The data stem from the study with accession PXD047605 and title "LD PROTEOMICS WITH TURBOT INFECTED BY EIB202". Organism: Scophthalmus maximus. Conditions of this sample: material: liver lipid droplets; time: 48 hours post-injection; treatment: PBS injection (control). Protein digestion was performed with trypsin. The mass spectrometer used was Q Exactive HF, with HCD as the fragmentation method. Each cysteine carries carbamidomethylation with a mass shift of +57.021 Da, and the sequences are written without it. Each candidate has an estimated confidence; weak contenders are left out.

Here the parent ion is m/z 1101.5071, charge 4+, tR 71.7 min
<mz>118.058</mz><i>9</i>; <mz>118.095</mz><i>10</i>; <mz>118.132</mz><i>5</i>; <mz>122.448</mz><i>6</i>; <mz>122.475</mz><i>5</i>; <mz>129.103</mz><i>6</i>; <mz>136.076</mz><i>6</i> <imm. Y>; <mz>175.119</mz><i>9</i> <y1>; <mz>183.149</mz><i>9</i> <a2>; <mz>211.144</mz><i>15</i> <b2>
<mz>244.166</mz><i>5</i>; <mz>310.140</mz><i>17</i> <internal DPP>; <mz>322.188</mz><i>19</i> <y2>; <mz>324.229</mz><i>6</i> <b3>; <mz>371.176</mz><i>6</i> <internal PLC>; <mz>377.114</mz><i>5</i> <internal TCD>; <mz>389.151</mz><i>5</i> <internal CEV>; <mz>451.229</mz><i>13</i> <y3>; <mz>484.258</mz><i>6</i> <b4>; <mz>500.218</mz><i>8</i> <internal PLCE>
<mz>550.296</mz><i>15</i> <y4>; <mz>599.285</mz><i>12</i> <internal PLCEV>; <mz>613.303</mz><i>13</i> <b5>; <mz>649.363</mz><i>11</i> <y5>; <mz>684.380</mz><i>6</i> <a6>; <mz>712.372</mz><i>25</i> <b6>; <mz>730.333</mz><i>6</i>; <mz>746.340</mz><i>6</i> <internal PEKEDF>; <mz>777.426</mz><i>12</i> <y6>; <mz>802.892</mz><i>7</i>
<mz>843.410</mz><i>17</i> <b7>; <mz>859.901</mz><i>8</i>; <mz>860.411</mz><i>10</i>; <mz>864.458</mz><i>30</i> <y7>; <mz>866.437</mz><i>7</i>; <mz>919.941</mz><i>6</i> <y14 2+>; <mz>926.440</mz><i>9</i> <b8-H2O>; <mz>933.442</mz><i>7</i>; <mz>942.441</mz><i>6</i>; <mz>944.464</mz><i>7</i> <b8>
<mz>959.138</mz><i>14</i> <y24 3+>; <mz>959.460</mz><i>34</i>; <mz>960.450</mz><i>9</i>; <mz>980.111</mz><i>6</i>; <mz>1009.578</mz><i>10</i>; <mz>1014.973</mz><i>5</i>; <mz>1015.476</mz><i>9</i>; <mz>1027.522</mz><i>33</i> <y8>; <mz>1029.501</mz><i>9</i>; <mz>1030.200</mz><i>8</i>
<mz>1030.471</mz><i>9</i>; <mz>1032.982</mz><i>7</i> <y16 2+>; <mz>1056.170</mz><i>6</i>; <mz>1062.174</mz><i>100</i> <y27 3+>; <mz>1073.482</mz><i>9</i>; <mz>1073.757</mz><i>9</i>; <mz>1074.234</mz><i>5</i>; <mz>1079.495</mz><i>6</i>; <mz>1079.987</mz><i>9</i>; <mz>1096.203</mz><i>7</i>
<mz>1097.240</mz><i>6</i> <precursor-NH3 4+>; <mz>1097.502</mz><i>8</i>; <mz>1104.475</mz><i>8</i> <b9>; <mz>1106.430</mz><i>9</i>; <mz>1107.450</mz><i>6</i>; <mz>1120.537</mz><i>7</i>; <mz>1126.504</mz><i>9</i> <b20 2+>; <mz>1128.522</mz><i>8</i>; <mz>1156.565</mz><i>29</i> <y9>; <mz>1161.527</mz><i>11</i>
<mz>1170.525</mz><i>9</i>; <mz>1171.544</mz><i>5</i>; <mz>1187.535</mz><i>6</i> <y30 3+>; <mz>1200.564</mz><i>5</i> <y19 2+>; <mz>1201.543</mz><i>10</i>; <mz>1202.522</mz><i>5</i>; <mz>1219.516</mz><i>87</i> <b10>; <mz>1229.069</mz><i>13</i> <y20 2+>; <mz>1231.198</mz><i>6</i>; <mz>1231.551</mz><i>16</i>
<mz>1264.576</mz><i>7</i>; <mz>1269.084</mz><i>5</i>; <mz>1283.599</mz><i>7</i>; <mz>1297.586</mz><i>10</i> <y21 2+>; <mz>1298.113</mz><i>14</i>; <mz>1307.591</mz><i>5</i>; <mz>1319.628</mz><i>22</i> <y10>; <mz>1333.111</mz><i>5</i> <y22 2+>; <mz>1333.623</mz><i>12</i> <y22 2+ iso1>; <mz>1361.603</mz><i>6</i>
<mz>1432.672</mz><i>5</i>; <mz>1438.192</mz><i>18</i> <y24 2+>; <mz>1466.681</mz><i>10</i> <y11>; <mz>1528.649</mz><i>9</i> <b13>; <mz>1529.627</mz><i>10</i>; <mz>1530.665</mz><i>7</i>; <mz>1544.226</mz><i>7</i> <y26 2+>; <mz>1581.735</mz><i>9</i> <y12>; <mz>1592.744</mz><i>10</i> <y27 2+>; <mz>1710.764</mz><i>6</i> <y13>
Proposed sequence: LPLCEVMTCDPPDPIAHGTFSPEKEDFYEYSQVVEFR (confidence 95%)
Modified residues: only the fixed ones; Molecular formula: C197H288N46O63S3; Precursor mass error: +1.9 ppm; Backbone bonds with an ion: 31 of 36; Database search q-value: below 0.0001; Neutral mass: 4401.999 Da; Order not fixed by the main ion series: L1-P2, P12-D13, P14-I15, T19-F20, P22-E23